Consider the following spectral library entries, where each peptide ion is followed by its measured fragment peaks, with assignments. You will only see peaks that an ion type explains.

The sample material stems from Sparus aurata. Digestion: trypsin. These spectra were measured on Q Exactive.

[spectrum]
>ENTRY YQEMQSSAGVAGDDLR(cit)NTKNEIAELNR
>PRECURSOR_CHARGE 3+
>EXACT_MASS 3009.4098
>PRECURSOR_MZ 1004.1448
228.133 | 120 "int(LN)"; 258.107 | 226 "int(QE)"; 275.101 | 270 "b2-NH3"; 289.161 | 159 "y2"; 292.128 | 999 "b2";
371.137 | 152 "int(QEM-H2O)"; 389.147 | 251 "int(QEM)"; 402.245 | 141 "y3"; 421.170 | 764 "b3"; 531.288 | 143 "y4";
552.211 | 139 "b4"; 602.320 | 235 "y5"; 715.407 | 152 "y6"; 929.965 | 216 "y16^2"; 956.480 | 189 "y17-H2O^2";
956.969 | 151 "y17-NH3^2"; 958.491 | 419 "y8"; 965.482 | 228 "y17^2"; 1035.016 | 184 "y19-NH3^2"; 1043.528 | 194 "y19^2";
1086.585 | 150 "y9"; 1122.562 | 226 "y21^2"; 1157.566 | 211 "y22-NH3^2"; 1166.071 | 258 "y22^2"; 1187.632 | 160 "y10";
1221.594 | 218 "y23-NH3^2"; 1284.645 | 134 "y11-NH3"; 1301.674 | 519 "y11"
Assignment confidence: highly likely, 90%

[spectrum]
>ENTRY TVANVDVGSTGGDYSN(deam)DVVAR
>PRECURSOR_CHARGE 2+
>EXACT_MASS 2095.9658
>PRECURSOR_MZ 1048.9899
173.128 | 244 "a2"; 175.119 | 182 "y1"; 186.087 | 151 "int(AN)"; 201.123 | 180 "b2"; 214.118 | 97 "int(NV)";
285.155 | 123 "int(VAN)"; 345.225 | 72 "y3"; 386.202 | 155 "b4"; 400.182 | 119 "int(ANVD)"; 444.291 | 155 "y4";
457.276 | 66 "a5"; 467.260 | 65 "b5-H2O"; 485.271 | 116 "b5"; 559.319 | 546 "y5"; 600.300 | 90 "b6";
674.348 | 135 "y6"; 756.389 | 62 "b8"; 761.377 | 89 "y7"; 924.441 | 204 "y8"; 1096.487 | 101 "y10";
1153.513 | 347 "y11"; 1254.556 | 174 "y12"; 1341.597 | 121 "y13"; 1398.612 | 999 "y14"; 1497.678 | 209 "y15";
1594.686 | 81 "y16-H2O"; 1612.700 | 473 "y16"
Assignment confidence: almost certain, 99%

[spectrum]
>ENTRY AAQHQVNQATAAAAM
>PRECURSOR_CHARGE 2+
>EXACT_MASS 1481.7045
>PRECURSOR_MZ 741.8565
104.053 | 125 "immonium M"; 110.071 | 168 "immonium H"; 115.086 | 178 "a2"; 143.081 | 268 "b2"; 150.058 | 258 "y1";
173.091 | 114 "int(AT)"; 214.118 | 160 "int(VN)"; 221.094 | 229 "y2"; 226.118 | 268 "int(ATA-H2O)"; 243.108 | 406 "int(NQ)";
244.128 | 116 "int(ATA)"; 439.215 | 278 "b8^2"; 474.734 | 211 "b9^2"; 516.252 | 999 "b10-H2O^2"; 525.258 | 400 "b10^2";
536.255 | 123 "b5"; 551.771 | 695 "b11-H2O^2"; 560.775 | 196 "b11^2"; 587.288 | 122 "b12-H2O^2"; 596.293 | 148 "b12^2";
635.322 | 265 "b6"; 749.367 | 140 "b7"; 877.424 | 137 "b8"; 948.455 | 182 "b9"; 1191.570 | 97 "b12"
Assignment confidence: almost certain, 99%